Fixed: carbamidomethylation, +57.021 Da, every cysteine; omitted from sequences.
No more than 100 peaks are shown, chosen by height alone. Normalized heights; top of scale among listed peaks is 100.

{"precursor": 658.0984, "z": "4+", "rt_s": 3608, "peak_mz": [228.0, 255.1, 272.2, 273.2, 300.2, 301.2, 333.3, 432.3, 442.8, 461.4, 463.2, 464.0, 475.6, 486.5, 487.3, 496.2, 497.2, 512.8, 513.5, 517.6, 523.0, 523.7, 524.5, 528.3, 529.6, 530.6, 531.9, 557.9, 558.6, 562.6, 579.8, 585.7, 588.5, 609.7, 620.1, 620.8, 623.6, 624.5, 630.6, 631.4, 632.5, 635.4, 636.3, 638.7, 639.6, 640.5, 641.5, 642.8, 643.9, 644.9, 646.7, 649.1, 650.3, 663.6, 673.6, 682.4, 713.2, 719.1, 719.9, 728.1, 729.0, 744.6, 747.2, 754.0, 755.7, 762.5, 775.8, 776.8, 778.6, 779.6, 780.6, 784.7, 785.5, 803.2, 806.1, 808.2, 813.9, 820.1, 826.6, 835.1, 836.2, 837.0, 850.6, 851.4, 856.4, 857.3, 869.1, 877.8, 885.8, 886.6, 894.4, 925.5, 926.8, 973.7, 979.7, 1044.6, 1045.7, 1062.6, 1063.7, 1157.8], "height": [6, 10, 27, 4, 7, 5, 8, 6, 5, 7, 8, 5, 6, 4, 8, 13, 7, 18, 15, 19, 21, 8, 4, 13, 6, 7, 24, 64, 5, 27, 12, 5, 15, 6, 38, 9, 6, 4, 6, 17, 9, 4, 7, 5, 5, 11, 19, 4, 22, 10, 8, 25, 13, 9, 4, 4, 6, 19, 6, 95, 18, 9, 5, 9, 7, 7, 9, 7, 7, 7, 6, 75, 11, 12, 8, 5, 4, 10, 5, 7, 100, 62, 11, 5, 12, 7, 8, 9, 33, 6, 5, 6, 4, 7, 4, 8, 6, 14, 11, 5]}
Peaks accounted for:
y5++: 333.3
b9++: 496.2
y8++: 512.8
y4: 528.3
b10++: 531.9
y9++: 562.6
b11++: 588.5
y10++: 620.1
b6-H2O: 631.4
b6-H2O isotope: 632.5
b12-H2O++: 643.9
y11++: 663.6
y12-H2O++: 719.1
y12++: 728.1
b14++: 754.0
b7: 762.5
y6: 778.6
y13++: 784.7
y14++: 820.1
y15++: 877.8
y7: 925.5
b10: 1062.6
b10 isotope: 1063.7
Ranked matches:
  EVLHAVLNDALESDVVFIHPQQR (0.99)
Theoretical neutral mass: 2628.3660 Da | Precursor error: -0.6 ppm | Bond coverage: 13 of 22 | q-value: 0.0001 | Source protein: DRBM domain-containing protein (Tb03.28C22.80, Q57WD9) | Residues: 202-224 | Species: Trypanosoma brucei | Neutral mass: 2628.364 Da | Order not fixed by the main ion series: E1-L7, P20-R23

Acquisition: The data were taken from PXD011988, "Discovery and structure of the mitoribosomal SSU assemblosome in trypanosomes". Biological source: Trypanosoma brucei brucei TREU927. Recorded for this sample: strain: TREU927; material: affinity-purified mitoribosomal small subunit assembly intermediate. Digested with trypsin. Run on LTQ Orbitrap Elite. MS2 resolution: low (0.5 m/z tolerance).